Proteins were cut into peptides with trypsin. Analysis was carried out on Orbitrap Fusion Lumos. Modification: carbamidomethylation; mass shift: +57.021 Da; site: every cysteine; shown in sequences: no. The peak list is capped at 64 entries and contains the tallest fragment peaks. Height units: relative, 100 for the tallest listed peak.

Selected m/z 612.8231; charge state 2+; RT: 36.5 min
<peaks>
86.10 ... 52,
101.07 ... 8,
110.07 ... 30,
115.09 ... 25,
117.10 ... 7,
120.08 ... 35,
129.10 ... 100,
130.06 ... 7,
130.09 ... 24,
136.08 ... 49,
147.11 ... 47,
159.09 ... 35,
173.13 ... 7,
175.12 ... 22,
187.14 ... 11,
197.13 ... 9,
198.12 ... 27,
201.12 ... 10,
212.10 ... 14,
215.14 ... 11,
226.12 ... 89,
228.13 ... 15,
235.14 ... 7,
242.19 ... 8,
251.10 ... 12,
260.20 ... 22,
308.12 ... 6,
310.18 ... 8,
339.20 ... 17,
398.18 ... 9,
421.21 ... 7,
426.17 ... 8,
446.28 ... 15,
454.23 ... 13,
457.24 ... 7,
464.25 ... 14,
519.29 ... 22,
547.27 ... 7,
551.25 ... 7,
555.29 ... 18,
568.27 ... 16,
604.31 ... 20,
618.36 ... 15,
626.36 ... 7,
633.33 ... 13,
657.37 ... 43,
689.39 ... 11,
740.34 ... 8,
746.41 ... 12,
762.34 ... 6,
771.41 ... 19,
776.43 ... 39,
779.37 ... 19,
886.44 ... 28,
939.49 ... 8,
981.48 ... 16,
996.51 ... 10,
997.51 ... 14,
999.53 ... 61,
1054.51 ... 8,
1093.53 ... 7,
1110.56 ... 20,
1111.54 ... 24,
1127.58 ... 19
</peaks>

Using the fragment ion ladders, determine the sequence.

For precursor m/z 612.8231 and charge 2+: neutral mass 1223.632 Da.

From the C-terminus, the y series, with water plus one proton (19.018) as its origin:
y1 147.11: +128.09 = K
y2 260.20: +113.09 = L/I
y3 446.28: +186.08 = W
y5 657.37: +211.09 = possibly N + P (order not shown)
y6 771.41: +114.04 = N
y7 886.44: +115.03 = D
y8 999.53: +113.09 = L/I
y9 1127.58: +128.05 = Q
Mass difference, last y ion to MH+: 97.06 = P

b series, read from the N-terminus, beginning at a proton (1.007):
b2 226.12: +225.11 = possibly P + Q (order not shown)
b3 339.20: +113.08 = L/I
b4 454.23: +115.03 = D
b5 568.27: +114.04 = N
b7 779.37: +211.10 = possibly N + P (order not shown)
Spacing between the final b ion and MH+ minus water: 427.26 = a gap, not read here

What the steps support is PQLDN[211.10]WLK; they leave the rest open. L is written for L/I.

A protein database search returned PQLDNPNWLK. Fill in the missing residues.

Gap 211.10 -> PN (211.096)
Its calculated mass is 1223.630 Da, and the precursor gives 1223.632.

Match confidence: firm
Matched peaks:
* 147.11 = y1
* 260.20 = y2
* 446.28 = y3
* 657.37 = y5
* 771.41 = y6
* 886.44 = y7
* 999.53 = y8
* 1127.58 = y9
* 226.12 = b2
* 339.20 = b3
* 454.23 = b4
* 568.27 = b5
* 779.37 = b7
* 129.10 = y1-H2O
* 130.09 = y1-NH3
* 242.19 = y2-H2O
* 1110.56 = y9-NH3
* 555.29 = y9-H2O++
* 551.25 = b5-NH3
* 762.34 = b7-NH3
* 198.12 = a2
* 604.31 = precursor-NH3++
* 212.10 = int(NP)
* 398.18 = int(PNW)
* 86.10 = immonium L/I
* 101.07 = immonium Q
* 159.09 = immonium W